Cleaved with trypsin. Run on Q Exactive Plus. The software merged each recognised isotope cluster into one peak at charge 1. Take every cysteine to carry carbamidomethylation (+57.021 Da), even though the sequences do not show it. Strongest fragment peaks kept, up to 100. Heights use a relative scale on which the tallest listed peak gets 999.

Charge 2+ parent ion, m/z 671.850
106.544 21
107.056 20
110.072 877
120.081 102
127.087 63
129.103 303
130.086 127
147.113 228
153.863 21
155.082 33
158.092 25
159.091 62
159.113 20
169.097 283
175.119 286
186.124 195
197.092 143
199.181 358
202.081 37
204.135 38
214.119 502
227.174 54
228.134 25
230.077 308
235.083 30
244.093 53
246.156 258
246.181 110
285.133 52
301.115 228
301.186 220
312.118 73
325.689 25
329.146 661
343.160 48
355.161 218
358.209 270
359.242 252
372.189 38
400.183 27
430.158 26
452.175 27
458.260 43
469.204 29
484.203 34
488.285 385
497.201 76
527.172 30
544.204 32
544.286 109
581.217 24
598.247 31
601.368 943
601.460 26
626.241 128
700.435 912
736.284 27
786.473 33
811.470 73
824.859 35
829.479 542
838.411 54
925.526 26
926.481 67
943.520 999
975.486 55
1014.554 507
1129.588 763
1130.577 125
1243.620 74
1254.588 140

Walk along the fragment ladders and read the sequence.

The precursor appears at m/z 671.850 with charge 2+; its neutral mass is 1341.685 Da.

y ladder (C-terminus first), start = water + proton (19.018):
y1 175.119: +156.101 = R
y2 246.156: +71.037 = A
y3 359.242: +113.086 = L/I
y4 488.285: +129.043 = E
y5 601.368: +113.083 = L/I
y6 700.435: +99.067 = V
y7 829.479: +129.044 = E
y8 943.520: +114.041 = N
y9 1014.554: +71.034 = A
y10 1129.588: +115.034 = D
y11 1243.620: +114.032 = N
Gap between the last y ion and the whole peptide (MH+): 99.07 = V

For the b series, read from the N-terminus and start from a proton (1.007):
b2 214.119: +213.112 = possibly G + R, or N + V
b3 329.146: +115.027 = D
b4 400.183: +71.037 = A

The assignment is VNDANEVIEIAR, and calculation gives its mass as 1341.689 Da. The mass differences alone cannot distinguish L from I.

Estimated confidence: 0.99
Assigned peaks:
* 158.092 = y1-NH3
* 175.119 = y1
* 186.124 = a2
* 197.092 = b2-NH3
* 202.081 = ND-CO internal
* 214.119 = b2
* 230.077 = ND internal
* 244.093 = NE internal
* 246.156 = y2
* 301.115 = NDA internal
* 312.118 = b3-NH3
* 329.146 = b3
* 343.160 = NEV internal
* 359.242 = y3
* 372.189 = a4
* 400.183 = b4
* 430.158 = DANE internal
* 488.285 = y4
* 497.201 = b5-NH3
* 601.368 = y5
* 626.241 = b6-NH3
* 700.435 = y6
* 811.470 = y7-H2O
* 829.479 = y7
* 943.520 = y8
* 1014.554 = y9
* 1129.588 = y10
* 1243.620 = y11